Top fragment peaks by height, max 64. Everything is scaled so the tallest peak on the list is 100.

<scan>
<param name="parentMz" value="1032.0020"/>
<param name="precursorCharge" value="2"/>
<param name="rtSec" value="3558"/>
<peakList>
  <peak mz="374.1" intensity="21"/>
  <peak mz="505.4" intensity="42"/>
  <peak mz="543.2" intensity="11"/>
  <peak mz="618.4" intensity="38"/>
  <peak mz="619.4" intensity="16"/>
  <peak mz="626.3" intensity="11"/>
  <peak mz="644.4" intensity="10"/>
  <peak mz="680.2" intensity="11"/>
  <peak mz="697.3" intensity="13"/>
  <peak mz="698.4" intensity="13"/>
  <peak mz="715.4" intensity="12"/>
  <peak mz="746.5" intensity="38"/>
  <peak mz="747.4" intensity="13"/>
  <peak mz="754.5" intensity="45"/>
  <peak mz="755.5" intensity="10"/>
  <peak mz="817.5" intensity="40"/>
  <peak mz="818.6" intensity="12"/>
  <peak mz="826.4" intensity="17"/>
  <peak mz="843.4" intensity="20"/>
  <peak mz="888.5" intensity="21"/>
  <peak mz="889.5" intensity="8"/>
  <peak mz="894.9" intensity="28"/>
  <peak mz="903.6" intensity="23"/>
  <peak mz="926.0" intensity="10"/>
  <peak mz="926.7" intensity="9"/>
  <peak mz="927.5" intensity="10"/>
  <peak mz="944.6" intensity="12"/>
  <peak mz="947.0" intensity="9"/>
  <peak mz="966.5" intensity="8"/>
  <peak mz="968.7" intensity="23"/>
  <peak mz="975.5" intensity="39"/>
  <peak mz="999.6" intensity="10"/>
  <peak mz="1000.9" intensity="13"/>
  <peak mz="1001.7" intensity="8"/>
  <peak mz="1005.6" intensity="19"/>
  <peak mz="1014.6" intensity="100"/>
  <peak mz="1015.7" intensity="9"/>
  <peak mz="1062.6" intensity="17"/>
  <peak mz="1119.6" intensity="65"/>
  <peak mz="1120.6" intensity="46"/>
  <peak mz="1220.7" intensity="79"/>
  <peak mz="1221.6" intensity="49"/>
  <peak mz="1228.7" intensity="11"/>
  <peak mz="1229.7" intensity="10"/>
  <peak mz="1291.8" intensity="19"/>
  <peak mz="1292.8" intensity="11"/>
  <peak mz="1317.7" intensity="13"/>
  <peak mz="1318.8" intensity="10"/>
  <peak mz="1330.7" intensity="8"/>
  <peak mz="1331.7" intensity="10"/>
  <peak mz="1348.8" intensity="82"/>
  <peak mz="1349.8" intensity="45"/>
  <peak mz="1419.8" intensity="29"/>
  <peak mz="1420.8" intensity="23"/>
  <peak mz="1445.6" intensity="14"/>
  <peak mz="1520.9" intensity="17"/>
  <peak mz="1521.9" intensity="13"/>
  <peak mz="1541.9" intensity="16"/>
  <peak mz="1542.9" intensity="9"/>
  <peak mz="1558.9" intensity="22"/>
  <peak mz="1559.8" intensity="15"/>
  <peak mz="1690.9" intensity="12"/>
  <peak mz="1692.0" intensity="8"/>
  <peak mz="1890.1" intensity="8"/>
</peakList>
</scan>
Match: (cam)-LSNGNTAGATGSSAAQIMAQR 45%
Ion assignments: 505.4 -> y4, 543.2 -> b5, 618.4 -> y5, 619.4 -> y5 13C, 626.3 -> b6-18, 644.4 -> b6, 697.3 -> b7-18, 715.4 -> b7, 746.5 -> y6, 747.4 -> y6 13C, 754.5 -> b8-18, 817.5 -> y7, 818.6 -> y7 13C, 826.4 -> b9-17, 843.4 -> b9, 888.5 -> y8, 889.5 -> y8 13C, 903.6 -> y19^2, 927.5 -> b10-17, 944.6 -> b10, 947.0 -> y20^2, 975.5 -> y9, 1062.6 -> y10, 1119.6 -> y11, 1120.6 -> y11 13C, 1220.7 -> y12, 1221.6 -> y12 13C, 1228.7 -> b14-18, 1291.8 -> y13, 1292.8 -> y13 13C, 1317.7 -> b15, 1318.8 -> b15 13C, 1331.7 -> y14-17, 1348.8 -> y14, 1349.8 -> y14 13C, 1419.8 -> y15, 1420.8 -> y15 13C, 1445.6 -> b16, 1520.9 -> y16, 1521.9 -> y16 13C, 1541.9 -> b17-17, 1542.9 -> b17-17 13C, 1558.9 -> b17, 1559.8 -> b17 13C

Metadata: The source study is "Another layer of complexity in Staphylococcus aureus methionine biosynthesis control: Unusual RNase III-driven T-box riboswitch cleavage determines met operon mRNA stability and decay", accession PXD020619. The origin of the sample is Staphylococcus aureus subsp. aureus str. Newman. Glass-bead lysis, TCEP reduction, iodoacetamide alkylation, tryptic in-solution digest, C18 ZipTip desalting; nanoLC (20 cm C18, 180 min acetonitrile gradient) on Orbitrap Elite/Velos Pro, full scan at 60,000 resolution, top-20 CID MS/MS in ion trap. The digesting enzyme was trypsin. Fragmentation technique: CID. Fragment tolerance: 0.5 m/z.